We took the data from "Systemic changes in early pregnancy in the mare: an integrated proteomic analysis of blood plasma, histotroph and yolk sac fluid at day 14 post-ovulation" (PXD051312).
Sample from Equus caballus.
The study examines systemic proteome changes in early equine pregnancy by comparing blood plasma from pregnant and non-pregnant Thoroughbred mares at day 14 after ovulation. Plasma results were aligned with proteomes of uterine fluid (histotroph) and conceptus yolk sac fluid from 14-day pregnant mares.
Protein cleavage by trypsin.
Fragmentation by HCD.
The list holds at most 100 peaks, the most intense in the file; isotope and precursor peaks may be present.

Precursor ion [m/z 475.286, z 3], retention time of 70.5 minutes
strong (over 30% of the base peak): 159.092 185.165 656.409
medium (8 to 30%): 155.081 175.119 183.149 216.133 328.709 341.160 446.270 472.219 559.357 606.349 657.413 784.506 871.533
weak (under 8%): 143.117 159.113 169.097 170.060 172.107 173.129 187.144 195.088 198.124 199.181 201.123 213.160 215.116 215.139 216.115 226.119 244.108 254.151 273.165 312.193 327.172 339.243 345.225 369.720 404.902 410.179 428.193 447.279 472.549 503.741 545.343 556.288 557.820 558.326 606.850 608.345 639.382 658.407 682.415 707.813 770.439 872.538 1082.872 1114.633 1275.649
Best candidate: LVPGWSKPITIGR, 99%
PTMs: none
Formula: C67H110N18O16
Share of listed intensity explained: 79%
Bond coverage: 9 of 12
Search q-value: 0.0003
From protein: Isocitrate dehydrogenase [NADP] (IDH2, A0A5F5PUT8)
Protein positions: 180-192
Neutral mass: 1422.836 Da
Order not shown by the fragments: L1-V2, G4-W5, I11-G12
Identified fragments:
656.409,y6
185.165,a2
159.092,Imm-W
446.270,y4
657.413,y6 13C
175.119,y1
216.133,internal SK
871.533,y8
559.357,y5
155.081,internal PG
328.709,y6^2
606.349,y11^2
341.160,internal PGW
784.506,y7
198.124,internal SK-H2O
428.193,internal PGWS
557.820,y10^2
187.144,internal IT-CO
345.225,y3
244.108,internal GW
213.160,b2
1114.633,y10
872.538,y8 13C
558.326,y10^2 13C
606.850,y11^2 13C
216.115,internal GW-CO
215.139,internal IT
556.288,internal PGWSK
215.116,y2-NH3
639.382,y6-NH3
254.151,internal VPG
312.193,internal PIT